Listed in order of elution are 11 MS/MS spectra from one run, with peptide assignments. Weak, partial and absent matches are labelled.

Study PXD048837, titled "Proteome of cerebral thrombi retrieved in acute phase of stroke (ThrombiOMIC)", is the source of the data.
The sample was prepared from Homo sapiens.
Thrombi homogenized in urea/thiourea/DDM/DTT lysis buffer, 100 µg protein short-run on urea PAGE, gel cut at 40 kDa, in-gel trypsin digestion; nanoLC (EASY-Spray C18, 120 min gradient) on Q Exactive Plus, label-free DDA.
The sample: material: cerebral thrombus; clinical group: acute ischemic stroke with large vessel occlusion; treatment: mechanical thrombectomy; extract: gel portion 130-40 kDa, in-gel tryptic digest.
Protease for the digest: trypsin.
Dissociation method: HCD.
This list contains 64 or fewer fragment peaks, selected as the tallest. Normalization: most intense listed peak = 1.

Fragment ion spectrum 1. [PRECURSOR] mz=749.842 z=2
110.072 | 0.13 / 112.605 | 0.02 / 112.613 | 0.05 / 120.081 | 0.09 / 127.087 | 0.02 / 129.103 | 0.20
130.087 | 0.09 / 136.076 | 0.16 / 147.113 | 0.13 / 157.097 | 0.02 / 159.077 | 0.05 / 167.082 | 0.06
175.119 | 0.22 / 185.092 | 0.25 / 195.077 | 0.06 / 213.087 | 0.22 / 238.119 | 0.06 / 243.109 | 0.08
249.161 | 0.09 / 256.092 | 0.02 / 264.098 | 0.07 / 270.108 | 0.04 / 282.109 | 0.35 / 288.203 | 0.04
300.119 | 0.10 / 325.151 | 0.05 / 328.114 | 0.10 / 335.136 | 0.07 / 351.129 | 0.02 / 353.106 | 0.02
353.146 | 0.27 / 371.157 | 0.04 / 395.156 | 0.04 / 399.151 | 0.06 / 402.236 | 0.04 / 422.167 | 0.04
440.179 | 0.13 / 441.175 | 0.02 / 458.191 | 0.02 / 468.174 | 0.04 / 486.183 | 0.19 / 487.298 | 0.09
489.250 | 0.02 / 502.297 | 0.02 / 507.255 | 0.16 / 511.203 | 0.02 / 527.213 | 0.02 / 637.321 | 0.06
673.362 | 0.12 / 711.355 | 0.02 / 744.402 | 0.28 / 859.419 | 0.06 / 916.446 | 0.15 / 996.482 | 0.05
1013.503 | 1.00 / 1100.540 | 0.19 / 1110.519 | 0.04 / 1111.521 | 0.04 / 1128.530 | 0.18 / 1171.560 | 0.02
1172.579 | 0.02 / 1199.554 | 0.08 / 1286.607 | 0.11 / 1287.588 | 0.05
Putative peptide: DPSAS[+27.9949]PGDAGEQAIR (fairly confident, 90%)
Modified residues: formylation on S5
Calculated mass: 1497.6696 Da
Intensity explained: 65%
Protein match: Vinculin (VCL, P18206)
Labelled peaks:
mz,ion
1013.50,y10
282.11,b3-H2O
744.40,y7
353.15,b4-H2O
185.09,a2
213.09,b2
175.12,y1
486.18,b5
1128.53,y11
507.26,y10²⁺
916.45,y9
673.36,y6
1286.61,y13
300.12,b3
487.30,y4
1199.55,y12
859.42,y8
195.08,b2-H2O
159.08,internal-SA
996.48,y10-NH3
468.17,b5-H2O
1111.52,y11-H2O 13C
270.11,internal-S[+27.9949]PG
371.16,b4
1110.52,y11-H2O
288.20,y2
458.19,a5
527.21,internal-PGDAGE

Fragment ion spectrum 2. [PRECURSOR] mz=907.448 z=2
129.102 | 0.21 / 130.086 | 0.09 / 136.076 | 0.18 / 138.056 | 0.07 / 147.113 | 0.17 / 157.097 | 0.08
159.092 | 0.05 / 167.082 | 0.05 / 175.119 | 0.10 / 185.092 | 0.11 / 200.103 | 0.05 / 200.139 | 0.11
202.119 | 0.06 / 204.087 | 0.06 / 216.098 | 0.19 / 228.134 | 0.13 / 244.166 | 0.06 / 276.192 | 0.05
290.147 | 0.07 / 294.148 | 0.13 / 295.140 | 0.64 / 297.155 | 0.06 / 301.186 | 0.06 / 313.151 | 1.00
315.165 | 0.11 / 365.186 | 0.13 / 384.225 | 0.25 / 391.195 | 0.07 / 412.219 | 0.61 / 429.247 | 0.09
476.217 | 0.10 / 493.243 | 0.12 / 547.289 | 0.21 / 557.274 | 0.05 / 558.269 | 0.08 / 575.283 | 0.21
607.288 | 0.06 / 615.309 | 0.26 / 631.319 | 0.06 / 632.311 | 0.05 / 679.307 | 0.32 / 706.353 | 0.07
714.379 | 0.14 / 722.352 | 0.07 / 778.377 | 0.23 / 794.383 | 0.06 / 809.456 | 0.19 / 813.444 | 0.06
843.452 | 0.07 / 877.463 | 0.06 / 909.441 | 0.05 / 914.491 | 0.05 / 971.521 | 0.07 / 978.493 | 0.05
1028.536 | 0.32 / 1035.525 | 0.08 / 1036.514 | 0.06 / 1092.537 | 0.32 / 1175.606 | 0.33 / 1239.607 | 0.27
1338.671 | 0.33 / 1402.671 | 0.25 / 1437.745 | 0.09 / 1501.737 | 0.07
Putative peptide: PSQVYFGGTVVGEQAM[+15.9949]K (confident, 99%)
Modified residues: oxidation on M16
Calculated mass: 1812.8716 Da
Intensity explained: 86%
Protein match: Integrin alpha-6 (ITGA6, P23229)
Labelled peaks:
mz,ion
313.15,b3
295.14,b3-H2O
412.22,b4
1175.61,y12-CH4SO
1338.67,y13-CH4SO
1092.54,y11
679.31,y6
1028.54,y11-CH4SO
1239.61,y12
615.31,y6-CH4SO
1402.67,y13
384.23,a4
778.38,y7
129.10,y1-H2O
547.29,a5
575.28,b5
216.10,internal-SQ
136.08,imm Y
147.11,y1
714.38,y7-CH4SO
365.19,y3
294.15,y2
228.13,internal-QV
493.24,y4
315.17,internal-SQV
185.09,b2
200.14,internal-QV-CO
476.22,y4-NH3
1437.75,y14-CH4SO
130.09,y1-NH3
429.25,y4-CH4SO
157.10,a2
722.35,b6
971.52,y10-CH4SO
1501.74,y14
301.19,y3-CH4SO
1036.51,b10
813.44,y8-CH4SO
297.16,internal-SQV-H2O
167.08,b2-H2O
914.49,y9-CH4SO
557.27,b5-H2O
978.49,y9
200.10,internal-QA

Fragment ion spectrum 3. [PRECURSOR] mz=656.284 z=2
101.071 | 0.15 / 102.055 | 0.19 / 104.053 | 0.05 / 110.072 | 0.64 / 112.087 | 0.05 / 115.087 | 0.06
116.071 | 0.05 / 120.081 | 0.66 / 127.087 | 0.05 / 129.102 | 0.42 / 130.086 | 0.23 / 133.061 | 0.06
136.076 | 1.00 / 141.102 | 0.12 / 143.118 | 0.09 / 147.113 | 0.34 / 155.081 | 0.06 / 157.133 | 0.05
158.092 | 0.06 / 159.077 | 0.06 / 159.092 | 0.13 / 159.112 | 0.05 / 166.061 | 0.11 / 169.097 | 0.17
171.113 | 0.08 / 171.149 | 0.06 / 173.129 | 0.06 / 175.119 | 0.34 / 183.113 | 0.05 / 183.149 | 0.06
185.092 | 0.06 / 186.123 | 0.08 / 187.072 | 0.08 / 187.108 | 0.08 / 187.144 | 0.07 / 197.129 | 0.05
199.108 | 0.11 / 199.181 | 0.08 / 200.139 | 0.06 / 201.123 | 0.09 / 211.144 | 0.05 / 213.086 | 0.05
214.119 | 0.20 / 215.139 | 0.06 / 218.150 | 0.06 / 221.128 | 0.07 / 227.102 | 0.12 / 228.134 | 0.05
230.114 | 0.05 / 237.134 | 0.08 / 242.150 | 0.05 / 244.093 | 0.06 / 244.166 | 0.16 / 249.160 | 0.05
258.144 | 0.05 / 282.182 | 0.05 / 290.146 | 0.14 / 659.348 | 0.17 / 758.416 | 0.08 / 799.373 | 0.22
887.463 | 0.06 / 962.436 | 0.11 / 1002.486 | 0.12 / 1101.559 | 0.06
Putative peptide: EGYYGYT[+27.9949]GAFR (tentative, 50%)
Labelled peaks:
mz,ion
136.08,imm Y
120.08,imm F
175.12,y1
799.37,y7
102.06,a1
290.15,y5²⁺
962.44,y8
187.07,b2
159.08,a2
158.09,y1-NH3
112.09,imm R-NH3

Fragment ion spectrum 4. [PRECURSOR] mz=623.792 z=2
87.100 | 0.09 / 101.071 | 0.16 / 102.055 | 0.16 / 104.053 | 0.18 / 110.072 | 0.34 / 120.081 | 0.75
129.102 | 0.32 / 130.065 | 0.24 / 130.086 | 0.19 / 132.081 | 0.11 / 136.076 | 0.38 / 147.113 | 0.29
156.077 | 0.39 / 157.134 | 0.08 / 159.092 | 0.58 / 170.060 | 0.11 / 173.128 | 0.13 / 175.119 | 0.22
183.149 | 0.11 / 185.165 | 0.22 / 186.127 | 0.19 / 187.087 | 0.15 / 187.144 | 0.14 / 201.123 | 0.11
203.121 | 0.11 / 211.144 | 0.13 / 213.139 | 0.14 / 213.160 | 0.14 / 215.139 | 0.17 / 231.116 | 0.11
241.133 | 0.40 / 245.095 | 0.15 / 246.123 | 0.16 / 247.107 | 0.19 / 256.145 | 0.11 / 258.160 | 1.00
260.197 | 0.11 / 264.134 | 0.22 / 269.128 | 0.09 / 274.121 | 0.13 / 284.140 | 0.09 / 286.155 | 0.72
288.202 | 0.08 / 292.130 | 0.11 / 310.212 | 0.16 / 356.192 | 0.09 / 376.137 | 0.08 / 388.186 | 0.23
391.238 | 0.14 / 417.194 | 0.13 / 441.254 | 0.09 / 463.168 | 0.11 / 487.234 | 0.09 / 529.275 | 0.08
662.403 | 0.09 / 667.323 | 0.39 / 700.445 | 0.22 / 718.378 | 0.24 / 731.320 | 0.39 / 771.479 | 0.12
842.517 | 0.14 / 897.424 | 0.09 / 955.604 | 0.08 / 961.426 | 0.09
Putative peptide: WVMVPM[+15.9949]MSLH (fairly confident, 90%); WVMVPMM[+15.9949]SLH (doubtful, 10%)
Modified residues: oxidation on M6
Calculated mass: 1245.5708 Da
Intensity explained: 36%
Protein match: Alpha-1-antichymotrypsin (SERPINA3, P01011)
Peptide ends: one end was not made by the enzyme
Labelled peaks, assuming the first:
mz,ion
258.16,a2
286.16,b2
159.09,imm W
731.32,y6
667.32,y6-CH4SO
156.08,y1
110.07,imm H
104.05,imm M
417.19,b3
463.17,internal-PM[+15.9949]MS
487.23,y4
356.19,y3
897.42,y8-CH4SO
961.43,y8
376.14,internal-PM[+15.9949]M

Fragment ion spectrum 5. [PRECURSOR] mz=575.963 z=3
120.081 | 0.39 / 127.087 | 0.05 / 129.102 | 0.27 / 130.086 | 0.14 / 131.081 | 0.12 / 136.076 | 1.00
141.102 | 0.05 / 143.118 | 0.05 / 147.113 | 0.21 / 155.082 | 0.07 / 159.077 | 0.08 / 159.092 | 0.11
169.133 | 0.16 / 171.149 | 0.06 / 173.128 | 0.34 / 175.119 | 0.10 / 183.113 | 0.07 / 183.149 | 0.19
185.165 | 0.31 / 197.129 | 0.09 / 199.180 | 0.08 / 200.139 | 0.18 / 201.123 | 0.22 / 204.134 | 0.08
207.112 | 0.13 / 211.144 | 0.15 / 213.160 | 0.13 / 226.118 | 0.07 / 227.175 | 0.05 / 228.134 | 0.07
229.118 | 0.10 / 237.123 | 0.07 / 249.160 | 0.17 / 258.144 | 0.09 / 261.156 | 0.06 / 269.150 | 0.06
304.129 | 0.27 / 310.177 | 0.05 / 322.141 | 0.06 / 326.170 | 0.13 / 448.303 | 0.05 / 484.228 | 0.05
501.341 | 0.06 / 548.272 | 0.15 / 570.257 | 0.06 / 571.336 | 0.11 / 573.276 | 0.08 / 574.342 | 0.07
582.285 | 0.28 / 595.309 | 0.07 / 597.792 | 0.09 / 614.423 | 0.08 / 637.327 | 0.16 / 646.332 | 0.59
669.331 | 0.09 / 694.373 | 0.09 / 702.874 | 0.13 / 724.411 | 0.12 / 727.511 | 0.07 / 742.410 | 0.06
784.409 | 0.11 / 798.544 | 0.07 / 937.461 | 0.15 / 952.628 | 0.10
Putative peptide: GTYIPVPIVSELQSGK with a calcium ion in place of two protons (+37.947 Da); the site is not settled (tentative, 40%)
Labelled peaks:
mz,ion
136.08,imm Y
646.33,y12²⁺
129.10,y1-H2O
304.13,b3-H2O
147.11,y1
637.33,y12-H2O²⁺
548.27,y10²⁺
130.09,y1-NH3
702.87,y13²⁺
131.08,a2
784.41,y14²⁺
258.14,y5-NH3²⁺
159.08,b2
204.13,y2
322.14,b3

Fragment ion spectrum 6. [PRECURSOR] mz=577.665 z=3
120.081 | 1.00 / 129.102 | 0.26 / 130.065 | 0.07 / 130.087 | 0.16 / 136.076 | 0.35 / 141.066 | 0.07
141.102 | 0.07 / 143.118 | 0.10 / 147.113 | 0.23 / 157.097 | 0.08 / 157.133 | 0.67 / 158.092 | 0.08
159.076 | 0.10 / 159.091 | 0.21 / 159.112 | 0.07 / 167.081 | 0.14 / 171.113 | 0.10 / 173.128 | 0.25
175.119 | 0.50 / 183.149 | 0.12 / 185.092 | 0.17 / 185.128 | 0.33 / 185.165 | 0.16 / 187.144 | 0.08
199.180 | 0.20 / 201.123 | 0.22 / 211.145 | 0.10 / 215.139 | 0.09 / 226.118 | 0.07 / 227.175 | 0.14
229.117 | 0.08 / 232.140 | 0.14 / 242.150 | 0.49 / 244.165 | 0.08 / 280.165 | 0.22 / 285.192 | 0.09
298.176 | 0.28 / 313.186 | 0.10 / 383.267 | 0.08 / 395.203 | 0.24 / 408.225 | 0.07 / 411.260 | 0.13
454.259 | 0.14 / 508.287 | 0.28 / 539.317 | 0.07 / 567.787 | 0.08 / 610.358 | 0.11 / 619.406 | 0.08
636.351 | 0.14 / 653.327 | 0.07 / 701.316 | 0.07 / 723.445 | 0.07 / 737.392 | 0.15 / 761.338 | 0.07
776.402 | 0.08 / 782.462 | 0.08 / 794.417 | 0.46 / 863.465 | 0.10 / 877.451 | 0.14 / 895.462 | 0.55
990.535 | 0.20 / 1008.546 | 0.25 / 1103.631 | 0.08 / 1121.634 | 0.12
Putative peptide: ALGAPSLLLTGTQLYGR (confident, 99%)
Modified residues: none
Calculated mass: 1729.9727 Da
Intensity explained: 69%
Protein match: Integrin alpha-IIb (ITGA2B, P08514)
Peptide ends: one end was not made by the enzyme
Labelled peaks:
mz,ion
157.13,a2
895.46,y8
175.12,y1
242.15,b3
794.42,y7
136.08,imm Y
185.13,b2
508.29,y4
298.18,internal-PSL
173.13,internal-SL-CO
1008.55,y9
395.20,y3
280.17,internal-PSL-H2O
201.12,internal-SL
199.18,internal-LL-CO
990.54,y9-H2O
185.09,internal-PS
737.39,y6
227.18,internal-LL
877.45,y8-H2O
167.08,internal-PS-H2O
232.14,y2
636.35,y5
411.26,internal-PSLL
1121.63,y10
610.36,b7
313.19,b4
143.12,internal-LG-CO
159.08,internal-TG
171.11,internal-LG
215.14,internal-LT
285.19,a4
187.14,internal-LT-CO
776.40,y7-H2O
157.10,internal-PS-CO
158.09,y1-NH3
141.07,internal-TG-H2O
723.45,b8
226.12,internal-GAP

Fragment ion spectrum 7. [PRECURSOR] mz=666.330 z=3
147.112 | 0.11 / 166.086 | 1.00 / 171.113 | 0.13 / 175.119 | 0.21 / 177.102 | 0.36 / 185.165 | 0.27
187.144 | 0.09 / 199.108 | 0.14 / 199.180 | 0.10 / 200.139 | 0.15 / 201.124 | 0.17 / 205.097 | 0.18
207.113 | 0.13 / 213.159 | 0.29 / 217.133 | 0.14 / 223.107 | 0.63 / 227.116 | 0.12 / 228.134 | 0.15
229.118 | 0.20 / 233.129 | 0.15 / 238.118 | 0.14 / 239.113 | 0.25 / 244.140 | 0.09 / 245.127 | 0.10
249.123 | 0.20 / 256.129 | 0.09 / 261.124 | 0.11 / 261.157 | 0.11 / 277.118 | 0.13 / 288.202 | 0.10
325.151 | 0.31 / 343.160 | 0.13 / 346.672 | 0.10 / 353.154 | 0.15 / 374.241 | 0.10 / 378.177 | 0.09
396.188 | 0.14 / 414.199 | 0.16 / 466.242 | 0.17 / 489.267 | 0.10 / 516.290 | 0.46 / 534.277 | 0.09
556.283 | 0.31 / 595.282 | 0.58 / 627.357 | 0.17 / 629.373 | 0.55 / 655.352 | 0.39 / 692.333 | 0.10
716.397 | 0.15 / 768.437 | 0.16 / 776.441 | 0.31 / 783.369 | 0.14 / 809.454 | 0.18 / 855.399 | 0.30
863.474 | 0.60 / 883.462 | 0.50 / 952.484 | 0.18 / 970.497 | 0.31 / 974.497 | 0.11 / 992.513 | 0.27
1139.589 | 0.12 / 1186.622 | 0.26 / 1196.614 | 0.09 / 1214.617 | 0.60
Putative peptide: SRPSQVLDSPFPTGSAFGF (confident, 99%)
Modified residues: none
Calculated mass: 1995.9690 Da
Intensity explained: 40%
Protein match: Integrin alpha-IIb (ITGA2B, P08514)
Peptide ends: one end was not made by the enzyme
Labelled peaks:
mz,ion
166.09,y1
223.11,y2
1214.62,b11
883.46,b8
655.35,b6
556.28,b5
970.50,b9
1186.62,a11
952.48,b9-H2O
205.10,y2-H2O
627.36,a6
768.44,b7
414.20,internal-PTGSA
238.12,internal-PTG-H2O
783.37,y8
343.16,internal-PTGS
227.12,b2-NH3
256.13,internal-PTG
1196.61,b11-H2O
244.14,b2
534.28,b10²⁺

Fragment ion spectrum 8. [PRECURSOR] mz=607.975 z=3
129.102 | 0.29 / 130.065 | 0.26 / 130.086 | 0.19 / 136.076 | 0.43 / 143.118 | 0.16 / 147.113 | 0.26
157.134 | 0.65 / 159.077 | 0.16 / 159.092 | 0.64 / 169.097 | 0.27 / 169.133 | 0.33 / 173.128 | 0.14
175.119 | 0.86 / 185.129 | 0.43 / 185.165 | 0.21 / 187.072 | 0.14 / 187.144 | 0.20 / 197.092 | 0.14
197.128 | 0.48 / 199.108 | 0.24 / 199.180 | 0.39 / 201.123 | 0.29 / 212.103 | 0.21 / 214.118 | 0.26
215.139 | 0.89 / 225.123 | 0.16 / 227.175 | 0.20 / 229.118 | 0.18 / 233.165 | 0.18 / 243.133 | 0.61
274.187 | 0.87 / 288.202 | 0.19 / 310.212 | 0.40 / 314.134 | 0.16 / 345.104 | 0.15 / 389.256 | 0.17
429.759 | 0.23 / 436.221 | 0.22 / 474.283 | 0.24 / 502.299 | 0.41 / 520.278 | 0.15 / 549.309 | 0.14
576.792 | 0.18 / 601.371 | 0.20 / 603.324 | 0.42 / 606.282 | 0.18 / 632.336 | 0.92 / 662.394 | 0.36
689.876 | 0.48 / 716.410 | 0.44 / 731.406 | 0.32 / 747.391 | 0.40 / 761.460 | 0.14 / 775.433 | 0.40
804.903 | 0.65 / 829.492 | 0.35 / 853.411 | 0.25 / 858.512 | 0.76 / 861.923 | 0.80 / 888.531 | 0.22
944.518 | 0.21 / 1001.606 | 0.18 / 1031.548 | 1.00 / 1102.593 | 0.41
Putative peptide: unidentified

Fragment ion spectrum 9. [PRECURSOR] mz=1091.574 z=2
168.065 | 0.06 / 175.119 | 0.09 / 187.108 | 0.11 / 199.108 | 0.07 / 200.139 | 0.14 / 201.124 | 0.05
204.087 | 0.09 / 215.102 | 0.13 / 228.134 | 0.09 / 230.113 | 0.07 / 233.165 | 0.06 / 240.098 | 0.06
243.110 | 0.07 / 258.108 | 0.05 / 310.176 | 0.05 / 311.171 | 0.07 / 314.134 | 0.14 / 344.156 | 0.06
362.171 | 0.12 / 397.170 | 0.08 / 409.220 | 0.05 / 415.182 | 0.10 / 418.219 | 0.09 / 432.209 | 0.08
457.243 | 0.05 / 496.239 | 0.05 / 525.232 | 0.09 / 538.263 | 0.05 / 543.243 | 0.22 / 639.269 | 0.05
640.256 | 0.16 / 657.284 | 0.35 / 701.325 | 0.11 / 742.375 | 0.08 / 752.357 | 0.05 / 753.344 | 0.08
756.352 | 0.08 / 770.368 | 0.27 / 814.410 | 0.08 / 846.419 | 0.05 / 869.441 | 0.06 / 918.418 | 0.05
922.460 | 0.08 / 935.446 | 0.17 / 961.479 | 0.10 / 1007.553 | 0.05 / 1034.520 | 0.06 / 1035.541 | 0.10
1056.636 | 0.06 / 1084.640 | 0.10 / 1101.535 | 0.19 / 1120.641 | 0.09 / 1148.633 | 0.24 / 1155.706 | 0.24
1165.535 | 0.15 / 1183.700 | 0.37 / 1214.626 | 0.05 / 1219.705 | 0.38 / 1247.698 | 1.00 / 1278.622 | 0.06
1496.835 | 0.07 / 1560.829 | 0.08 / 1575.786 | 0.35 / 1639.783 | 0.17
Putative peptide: FNRPFLM[+15.9949]IIVPTDTQNIF (fairly confident, 85%)
Modified residues: oxidation on M7
Calculated mass: 2181.1292 Da
Intensity explained: 47%
Protein match: Alpha-1-antichymotrypsin (SERPINA3, P01011)
Peptide ends: one end was not made by the enzyme
Labelled peaks:
mz,ion
1247.70,b10
1219.71,a10
1183.70,b10-CH4SO
657.28,internal-PTDTQN
1148.63,b9
543.24,internal-PTDTQ
935.45,y8
314.13,internal-PTD
1035.54,b8
415.18,internal-PTDT
418.22,b3
1120.64,a9
1560.83,b13
922.46,b7
1496.84,b13-CH4SO
344.16,internal-TQN
1034.52,y9
457.24,internal-TQNI
918.42,y8-NH3
1007.55,a8

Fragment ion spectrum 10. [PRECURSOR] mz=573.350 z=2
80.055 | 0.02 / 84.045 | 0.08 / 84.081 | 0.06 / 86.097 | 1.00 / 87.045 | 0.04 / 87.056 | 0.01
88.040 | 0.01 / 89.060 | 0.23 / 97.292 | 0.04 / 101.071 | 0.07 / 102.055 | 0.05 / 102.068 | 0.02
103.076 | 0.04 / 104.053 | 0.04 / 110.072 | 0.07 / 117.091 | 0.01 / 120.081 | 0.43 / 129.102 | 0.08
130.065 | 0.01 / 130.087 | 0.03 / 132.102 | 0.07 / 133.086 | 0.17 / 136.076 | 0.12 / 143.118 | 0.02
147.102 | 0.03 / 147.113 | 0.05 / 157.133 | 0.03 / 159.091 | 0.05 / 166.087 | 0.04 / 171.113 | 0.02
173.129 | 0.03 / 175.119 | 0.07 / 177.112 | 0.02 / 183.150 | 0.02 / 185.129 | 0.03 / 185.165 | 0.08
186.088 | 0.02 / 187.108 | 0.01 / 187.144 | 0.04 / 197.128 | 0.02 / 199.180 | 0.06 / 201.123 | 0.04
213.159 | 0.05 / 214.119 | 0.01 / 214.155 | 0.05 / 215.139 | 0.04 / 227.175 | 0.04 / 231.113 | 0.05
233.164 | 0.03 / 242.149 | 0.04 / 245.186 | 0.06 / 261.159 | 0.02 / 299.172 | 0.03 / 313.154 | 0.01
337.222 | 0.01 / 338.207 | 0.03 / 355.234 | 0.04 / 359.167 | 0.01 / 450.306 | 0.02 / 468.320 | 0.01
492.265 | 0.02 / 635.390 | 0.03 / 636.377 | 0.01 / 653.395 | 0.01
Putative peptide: QLLLGQFTLL (leaning, 80%)
Labelled peaks:
mz,ion
86.10,imm L/I
120.08,imm F
84.05,imm Q-NH3
101.07,a1
132.10,y1
245.19,y2
214.16,a2
187.14,internal-TL-CO
242.15,b2
355.23,b3
215.14,internal-TL
227.18,y2-H2O
338.21,b3-NH3
299.17,internal-LGQ
635.39,b6-H2O
197.13,internal-TL-H2O
143.12,internal-LG-CO
171.11,internal-LG
450.31,b4-H2O
186.09,internal-GQ
337.22,b3-H2O
653.40,b6
636.38,b6-NH3
468.32,b4

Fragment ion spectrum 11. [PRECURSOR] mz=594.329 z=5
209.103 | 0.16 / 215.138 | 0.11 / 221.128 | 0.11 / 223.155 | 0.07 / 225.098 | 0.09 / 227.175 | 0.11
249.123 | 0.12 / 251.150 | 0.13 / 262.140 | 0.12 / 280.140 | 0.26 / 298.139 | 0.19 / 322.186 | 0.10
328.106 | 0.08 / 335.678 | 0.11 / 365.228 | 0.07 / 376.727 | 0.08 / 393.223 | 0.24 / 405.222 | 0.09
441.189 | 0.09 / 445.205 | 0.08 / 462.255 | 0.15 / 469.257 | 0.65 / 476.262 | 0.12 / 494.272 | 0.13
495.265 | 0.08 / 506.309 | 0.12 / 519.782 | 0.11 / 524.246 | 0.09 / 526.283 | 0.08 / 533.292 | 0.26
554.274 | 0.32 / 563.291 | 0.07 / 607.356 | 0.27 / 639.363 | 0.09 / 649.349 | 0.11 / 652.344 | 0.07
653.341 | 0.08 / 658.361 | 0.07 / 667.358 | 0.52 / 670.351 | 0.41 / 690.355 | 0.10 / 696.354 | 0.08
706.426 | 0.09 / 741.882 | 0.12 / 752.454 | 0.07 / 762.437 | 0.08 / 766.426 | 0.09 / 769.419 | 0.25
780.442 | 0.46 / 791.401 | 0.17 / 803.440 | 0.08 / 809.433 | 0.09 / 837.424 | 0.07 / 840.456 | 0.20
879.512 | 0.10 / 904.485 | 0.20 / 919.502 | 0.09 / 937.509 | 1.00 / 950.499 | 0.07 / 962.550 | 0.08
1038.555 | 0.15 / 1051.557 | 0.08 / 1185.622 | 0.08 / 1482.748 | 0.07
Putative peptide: LLSHCLLVTLAAHLPAEFTPAVHASLDK (confident, 99%)
Modified residues: none
Calculated mass: 2966.6052 Da
Intensity explained: 78%
Protein match: Hemoglobin subunit alpha (HBA1, P69905)
Labelled peaks:
mz,ion
937.51,y9
469.26,y9²⁺
667.36,b6
780.44,b7
670.35,y6
554.27,b5
280.14,internal-AAH
533.29,y5
769.42,y7
393.22,internal-LAAH
840.46,y8
298.14,internal-PAE
209.10,internal-AH
1038.56,y10
462.26,y4
251.15,internal-HL
262.14,y2
741.88,y14²⁺
476.26,internal-PAVHA
249.12,internal-FT
215.14,internal-TL
649.35,b6-H2O
221.13,internal-FT-CO
519.78,y10²⁺
227.18,b2
335.68,y6²⁺
879.51,b8
322.19,internal-AHL
441.19,internal-LSHC
405.22,internal-PAVH
225.10,internal-SH
639.36,a6
919.50,y9-H2O
526.28,a5
762.44,b7-H2O
445.21,internal-PAEF
962.55,b9-H2O
1185.62,y11
328.11,internal-SHC
1482.75,y14
223.16,internal-HL-CO
563.29,internal-PAVHAS
652.34,y6-H2O